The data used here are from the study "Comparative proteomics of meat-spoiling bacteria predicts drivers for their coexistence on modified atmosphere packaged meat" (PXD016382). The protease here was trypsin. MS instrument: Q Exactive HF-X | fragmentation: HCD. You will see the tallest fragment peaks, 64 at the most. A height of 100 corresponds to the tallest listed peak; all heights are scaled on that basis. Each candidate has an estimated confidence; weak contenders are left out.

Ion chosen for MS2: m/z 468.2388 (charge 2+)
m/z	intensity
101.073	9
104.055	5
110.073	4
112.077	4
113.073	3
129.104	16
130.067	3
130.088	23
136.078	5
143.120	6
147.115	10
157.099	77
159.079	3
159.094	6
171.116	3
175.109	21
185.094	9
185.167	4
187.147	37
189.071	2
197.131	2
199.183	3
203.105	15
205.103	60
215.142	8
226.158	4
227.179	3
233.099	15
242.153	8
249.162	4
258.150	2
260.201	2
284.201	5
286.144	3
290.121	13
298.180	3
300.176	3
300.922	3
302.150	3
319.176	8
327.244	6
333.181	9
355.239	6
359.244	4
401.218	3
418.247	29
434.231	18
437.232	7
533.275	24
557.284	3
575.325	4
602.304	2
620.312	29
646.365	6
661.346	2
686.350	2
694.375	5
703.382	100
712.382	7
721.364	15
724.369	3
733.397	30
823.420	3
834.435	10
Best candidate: TMGLDVGSR
Reliability: very high
Modified residues: none
Precursor error: +9.4 ppm
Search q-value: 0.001
From protein: Putative pre-16S rRNA nuclease (ruvX, A0AAW9K9L0)
Protein positions: 3-11
Species: Carnobacterium maltaromaticum
Measured neutral mass: 934.463 Da
Order not shown by the fragments: T1-M2, G7-R9
What each peak is: 319.176 -> y3 +GSR, 418.247 -> y4 +V, 533.275 -> y5 +D, 646.365 -> y6 +L, 703.382 -> y7 +G, 233.099 -> b2 +TM, 290.121 -> b3 +G, 302.150 -> y3-17, 401.218 -> y4-17, 686.350 -> y7-17, 205.103 -> a2, 286.144 -> internal GLD, 104.055 -> M immonium
Apparently also in the isolation window: TTIWTGEK (2+, m/z 468.25): 147.115 -> y1, 203.105 -> b2, 333.181 -> y3, 434.231 -> y4, 620.312 -> y5, 733.397 -> y6